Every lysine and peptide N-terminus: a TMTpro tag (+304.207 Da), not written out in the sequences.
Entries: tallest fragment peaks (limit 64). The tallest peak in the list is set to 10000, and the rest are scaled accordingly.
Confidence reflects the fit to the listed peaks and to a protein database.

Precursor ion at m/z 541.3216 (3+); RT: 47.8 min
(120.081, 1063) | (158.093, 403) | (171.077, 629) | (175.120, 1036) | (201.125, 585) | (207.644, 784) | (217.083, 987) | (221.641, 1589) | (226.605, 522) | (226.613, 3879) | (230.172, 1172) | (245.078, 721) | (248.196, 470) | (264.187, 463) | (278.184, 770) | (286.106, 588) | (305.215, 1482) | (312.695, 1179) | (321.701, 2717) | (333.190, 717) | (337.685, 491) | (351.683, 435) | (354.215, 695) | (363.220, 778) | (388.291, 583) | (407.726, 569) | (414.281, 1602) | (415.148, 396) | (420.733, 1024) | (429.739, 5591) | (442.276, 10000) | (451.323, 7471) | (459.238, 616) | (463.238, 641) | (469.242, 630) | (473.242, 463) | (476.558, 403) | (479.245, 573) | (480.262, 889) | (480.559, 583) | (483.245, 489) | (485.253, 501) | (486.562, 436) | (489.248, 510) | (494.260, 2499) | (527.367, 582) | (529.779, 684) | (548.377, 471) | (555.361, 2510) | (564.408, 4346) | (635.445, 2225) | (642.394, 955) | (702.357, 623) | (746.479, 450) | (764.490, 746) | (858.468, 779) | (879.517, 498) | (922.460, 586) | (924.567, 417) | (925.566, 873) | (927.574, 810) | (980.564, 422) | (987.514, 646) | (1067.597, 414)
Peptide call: HISTDEALK (near certain, 99%)
PTMs: only the fixed ones
Formula: C59[13C]14H122N14[15N]4O22
Calculated mass: 1620.9332 Da
Precursor error: +6.0 ppm
Share of listed intensity explained: 69%
Cleavages seen: 8 of 8
Taxon: Mus musculus
Order taken from the database: none
Assigned peaks:
201.13: int. IS
217.08: int. TD
221.64: b1^2
245.08: int. DE
278.18: b2^2
305.22: cleaved tag
312.70: b3-H2O^2
321.70: b3^2
363.22: b4-H2O^2
414.28: a1
420.73: b5-H2O^2
429.74: b5^2
442.28: b1
451.32: y1
485.25: b6-H2O^2
494.26: b6^2
527.37: a2
529.78: b7^2
555.36: b2
564.41: y2
635.45: y3
642.39: b3
746.48: y4-H2O
764.49: y4
858.47: b5
879.52: y5
980.56: y6
987.51: b6
1067.60: y7

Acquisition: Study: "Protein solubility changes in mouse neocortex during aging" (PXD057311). Derived from Mus musculus. The proteins underwent trypsin digestion. MS instrument: Orbitrap Exploris 480 | fragmentation: HCD.